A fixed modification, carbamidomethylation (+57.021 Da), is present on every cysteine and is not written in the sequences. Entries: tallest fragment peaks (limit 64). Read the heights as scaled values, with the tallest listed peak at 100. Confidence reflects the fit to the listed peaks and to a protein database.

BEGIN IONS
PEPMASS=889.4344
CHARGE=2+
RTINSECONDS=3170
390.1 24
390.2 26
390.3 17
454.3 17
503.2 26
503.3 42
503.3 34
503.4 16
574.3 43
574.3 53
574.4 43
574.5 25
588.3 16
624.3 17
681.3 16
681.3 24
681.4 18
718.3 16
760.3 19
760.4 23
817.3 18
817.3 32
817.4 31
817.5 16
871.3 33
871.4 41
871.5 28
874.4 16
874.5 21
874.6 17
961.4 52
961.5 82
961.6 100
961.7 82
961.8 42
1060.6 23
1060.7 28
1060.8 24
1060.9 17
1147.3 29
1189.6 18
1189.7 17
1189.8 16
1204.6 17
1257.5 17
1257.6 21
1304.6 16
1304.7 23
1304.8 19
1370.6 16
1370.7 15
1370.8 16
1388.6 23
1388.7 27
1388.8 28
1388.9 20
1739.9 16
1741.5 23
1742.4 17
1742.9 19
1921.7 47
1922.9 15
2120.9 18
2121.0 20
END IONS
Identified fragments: y3 = 390.2, y4 = 503.3, y5 = 574.3, b7 = 718.3, y7 = 760.4, b8 = 817.3, y8 = 874.5, y9 = 961.6, y10 = 1060.7, y11 = 1189.6, b12 = 1204.6, b13-H2O = 1257.6, y12 = 1304.7, b14-H2O = 1370.6, b14 = 1388.8
Proposed peptides:
* TTAQ(deam)ADEVSNSVALTNR: very likely
Modified residues: deamidation on Q4; Mass error: +3.0 ppm; Share of listed intensity explained: 27%; Bond coverage: 9 of 16; Observed mass: 1776.854 Da; Residues the ladder does not order: T1-A5, S11-V12, T15-R17

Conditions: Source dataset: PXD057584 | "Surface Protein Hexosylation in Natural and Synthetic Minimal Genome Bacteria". The study's record names Mycoplasmoides genitalium G37 and Mycoplasma mycoides subsp. capri str. GM12. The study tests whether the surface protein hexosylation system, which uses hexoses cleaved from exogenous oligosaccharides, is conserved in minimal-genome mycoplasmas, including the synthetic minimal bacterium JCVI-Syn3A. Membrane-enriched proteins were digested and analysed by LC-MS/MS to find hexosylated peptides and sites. Sample conditions: strain: JCVI-Syn3A; material: membrane-enriched cell fraction; genotype: synthetic minimal genome; medium: SP4 medium with 3 mg/mL maltose; time: stationary phase; extract: trypsin/Lys-C digest, C18 cleanup. For digestion, trypsin was used. The mass spectrometer used for acquisition was LTQ Orbitrap Velos Pro. Fragments were measured at unit resolution, so match them within 0.5 m/z.